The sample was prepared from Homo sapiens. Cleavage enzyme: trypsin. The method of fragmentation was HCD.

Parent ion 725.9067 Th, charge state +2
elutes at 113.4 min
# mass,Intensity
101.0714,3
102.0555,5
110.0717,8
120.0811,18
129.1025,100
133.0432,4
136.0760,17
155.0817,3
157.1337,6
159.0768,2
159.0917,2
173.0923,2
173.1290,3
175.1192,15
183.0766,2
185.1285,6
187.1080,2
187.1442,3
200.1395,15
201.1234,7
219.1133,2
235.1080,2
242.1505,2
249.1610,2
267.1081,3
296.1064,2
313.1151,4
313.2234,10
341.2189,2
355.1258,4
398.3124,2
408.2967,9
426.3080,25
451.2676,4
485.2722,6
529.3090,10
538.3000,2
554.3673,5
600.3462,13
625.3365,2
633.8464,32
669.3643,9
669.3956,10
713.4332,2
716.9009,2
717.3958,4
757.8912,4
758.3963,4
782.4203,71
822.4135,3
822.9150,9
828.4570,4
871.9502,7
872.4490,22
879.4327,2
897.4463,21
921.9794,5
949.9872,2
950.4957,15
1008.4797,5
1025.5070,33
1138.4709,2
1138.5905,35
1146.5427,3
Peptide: LAKLQDPFSLYR
How sure: confident
Modifications: none
Calculated mass: 1449.7980 Da
Precursor error: +0.6 ppm
Intensity explained: 60%
Bonds covered: 9 of 11
Observed mass: 1449.799 Da
Annotated peaks:
| m/z | ion |
|---|---|
| 101.0714 | Imm-Q |
| 120.0811 | Imm-F |
| 136.0760 | Imm-Y |
| 157.1337 | a2 |
| 173.1290 | internal SL-CO |
| 175.1192 | y1 |
| 185.1285 | b2 |
| 200.1395 | internal AK |
| 201.1234 | internal SL |
| 235.1080 | internal FS |
| 242.1505 | internal LQ |
| 313.2234 | b3 |
| 398.3124 | a4 |
| 408.2967 | b4-H2O |
| 426.3080 | b4 |
| 451.2676 | y3 |
| 485.2722 | internal KLQD |
| 538.3000 | y4 |
| 554.3673 | b5 |
| 625.3365 | y10-NH3 2+ |
| 633.8464 | y10 2+ |
| 669.3643 | y11 2+ |
| 669.3956 | b6 |
| 716.9009 | prec-H2O 2+ |
| 717.3958 | prec-NH3 2+ |
| 782.4203 | y6 |
| 879.4327 | y7-H2O |
| 897.4463 | y7 |
| 1008.4797 | y8-NH3 |
| 1025.5070 | y8 |
| 1138.5905 | y9 |